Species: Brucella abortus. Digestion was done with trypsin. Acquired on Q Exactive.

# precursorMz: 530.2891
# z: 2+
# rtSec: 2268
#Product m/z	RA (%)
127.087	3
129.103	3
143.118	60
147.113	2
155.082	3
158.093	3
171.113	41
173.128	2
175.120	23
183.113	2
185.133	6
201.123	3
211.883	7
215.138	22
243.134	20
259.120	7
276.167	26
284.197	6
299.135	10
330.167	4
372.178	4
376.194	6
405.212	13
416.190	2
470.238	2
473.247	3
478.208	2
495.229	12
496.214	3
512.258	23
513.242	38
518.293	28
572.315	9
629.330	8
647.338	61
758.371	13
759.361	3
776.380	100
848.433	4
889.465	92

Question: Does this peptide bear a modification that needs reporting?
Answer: Modifications to report: none.

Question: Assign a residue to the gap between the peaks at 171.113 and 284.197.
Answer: The gap is 113.084, which matches leucine or isoleucine (L/I), residue mass 113.084.

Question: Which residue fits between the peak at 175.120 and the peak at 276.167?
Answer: The match is threonine (T): gap 101.047, residue mass 101.048.

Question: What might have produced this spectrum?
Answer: AVIEEIETR
Certainty: 99%

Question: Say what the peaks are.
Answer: 143.118 (a2) | 158.093 (y1-NH3) | 171.113 (b2) | 175.120 (y1) | 215.138 (internal IE-CO) | 243.134 (internal IE) | 276.167 (y2) | 284.197 (b3) | 372.178 (internal IEE) | 405.212 (y3) | 518.293 (y4) | 629.330 (y5-H2O) | 647.338 (y5) | 758.371 (y6-H2O) | 759.361 (y6-NH3) | 776.380 (y6) | 889.465 (y7)

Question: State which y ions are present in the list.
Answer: y1, y2, y3, y4, y5, y6 and y7.